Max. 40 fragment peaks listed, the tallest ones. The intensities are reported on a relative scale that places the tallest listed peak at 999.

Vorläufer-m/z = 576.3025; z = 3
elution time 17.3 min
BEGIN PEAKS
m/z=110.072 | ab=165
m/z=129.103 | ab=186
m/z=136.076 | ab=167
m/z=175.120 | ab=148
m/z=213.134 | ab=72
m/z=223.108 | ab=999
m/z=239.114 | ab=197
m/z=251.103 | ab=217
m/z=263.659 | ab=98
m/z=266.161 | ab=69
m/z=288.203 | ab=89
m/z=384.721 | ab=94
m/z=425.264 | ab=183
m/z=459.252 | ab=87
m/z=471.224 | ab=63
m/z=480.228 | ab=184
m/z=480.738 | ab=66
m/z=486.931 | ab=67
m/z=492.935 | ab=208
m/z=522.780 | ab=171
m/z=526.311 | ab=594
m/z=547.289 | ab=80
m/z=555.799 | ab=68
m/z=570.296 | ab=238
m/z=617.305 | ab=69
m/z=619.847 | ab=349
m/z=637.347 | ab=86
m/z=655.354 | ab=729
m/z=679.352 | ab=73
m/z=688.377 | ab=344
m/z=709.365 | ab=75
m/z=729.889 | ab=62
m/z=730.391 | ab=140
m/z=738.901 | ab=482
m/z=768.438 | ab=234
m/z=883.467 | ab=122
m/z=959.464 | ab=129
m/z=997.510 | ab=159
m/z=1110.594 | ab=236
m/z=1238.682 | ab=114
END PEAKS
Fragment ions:
- y(1), 175.120
- y(2), 288.203
- y(3), 425.264
- y(3)++, 213.134
- y(4), 526.311
- y(4)++, 263.659
- y(5), 655.354
- y(6), 768.438
- y(6)++, 384.721
- y(7), 883.467
- y(8), 997.510
- y(9), 1110.594
- y(9)++, 555.799
- y(10), 1238.682
- y(10)++, 619.847
- y(11)++, 688.377
- y(11)+++, 459.252
- y(12)++, 738.901
- y(12)+++, 492.935
- b(2), 251.103
- b(5), 617.305
- b(6), 730.391
- b(8), 959.464
- y(5)-H2O, 637.347
- y(9)-NH3++, 547.289
- y(12)-H2O++, 729.889
- b(8)-H2O++, 471.224
- a(2), 223.108
- precursor-H2O+++, 570.296
- TH internal, 239.114
- HK internal, 266.161
- imm H, 110.072
- imm Y, 136.076
Hits: {"SYTHKLNDLETHLR": "99%"}
Mods: none
Calculated monoisotopic mass: 1725.8798 Da
Backbone bonds with an ion: 12 of 13
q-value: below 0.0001
Neutral mass: 1725.886 Da
Residues whose order the peaks leave open: S1-Y2

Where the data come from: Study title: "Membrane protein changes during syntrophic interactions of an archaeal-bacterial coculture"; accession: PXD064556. The study covers Nitratidesulfovibrio vulgaris str. Hildenborough and Methanococcus maripaludis S2. Sample conditions: treatment: monoculture; material: whole cells; medium: CCMA medium, anaerobic, 37 °C; time: stationary phase. Cleaved with trypsin. Recorded with HCD fragmentation (instrument: Orbitrap Exploris 480).